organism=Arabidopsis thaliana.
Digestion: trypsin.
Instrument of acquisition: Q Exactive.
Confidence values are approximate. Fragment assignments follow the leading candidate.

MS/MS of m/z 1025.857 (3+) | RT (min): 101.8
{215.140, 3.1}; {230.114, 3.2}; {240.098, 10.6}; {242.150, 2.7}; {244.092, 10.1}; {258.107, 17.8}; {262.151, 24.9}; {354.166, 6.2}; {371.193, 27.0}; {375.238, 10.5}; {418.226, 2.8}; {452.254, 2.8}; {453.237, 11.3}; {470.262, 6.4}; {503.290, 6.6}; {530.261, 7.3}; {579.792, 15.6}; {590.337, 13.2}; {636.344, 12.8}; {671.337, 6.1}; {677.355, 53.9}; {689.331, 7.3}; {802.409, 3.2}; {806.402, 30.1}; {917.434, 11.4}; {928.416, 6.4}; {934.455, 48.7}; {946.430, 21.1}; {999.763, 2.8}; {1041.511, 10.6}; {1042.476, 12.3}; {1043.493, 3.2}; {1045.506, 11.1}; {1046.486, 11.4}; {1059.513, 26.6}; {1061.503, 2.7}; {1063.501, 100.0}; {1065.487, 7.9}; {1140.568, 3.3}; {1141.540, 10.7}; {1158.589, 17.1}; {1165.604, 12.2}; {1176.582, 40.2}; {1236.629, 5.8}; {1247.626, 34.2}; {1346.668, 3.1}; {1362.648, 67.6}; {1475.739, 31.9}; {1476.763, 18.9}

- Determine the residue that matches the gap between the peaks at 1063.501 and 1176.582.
  The distance between the peaks is 113.081, which fits the residue mass of leucine or isoleucine (L/I), 113.084.

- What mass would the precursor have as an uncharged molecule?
  3074.549 Da, the result of (m/z minus 1.00728) times 3.

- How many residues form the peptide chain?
  27 residues in total.

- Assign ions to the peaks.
  230.114 → a2
240.098 → b2-H2O
242.150 → internal QL
258.107 → b2
262.151 → y2
354.166 → b3-NH3
371.193 → b3
375.238 → y3
452.254 → b4-H2O
453.237 → b4-NH3
470.262 → b4
503.290 → y4
579.792 → y10-H2O^2
590.337 → y5
677.355 → y6
806.402 → y7
917.434 → y8-NH3
928.416 → b8-H2O
934.455 → y8
946.430 → b8
1041.511 → b9-H2O
1042.476 → b9-NH3
1045.506 → y9-H2O
1046.486 → y9-NH3
1059.513 → b9
1063.501 → y9
1140.568 → b10-H2O
1141.540 → b10-NH3
1158.589 → b10
1176.582 → y10
1247.626 → y11
1362.648 → y12
1475.739 → y13

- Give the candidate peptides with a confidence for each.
  - QELVSC(cam)TQLVLSELLDAIEQESSQISR (99%)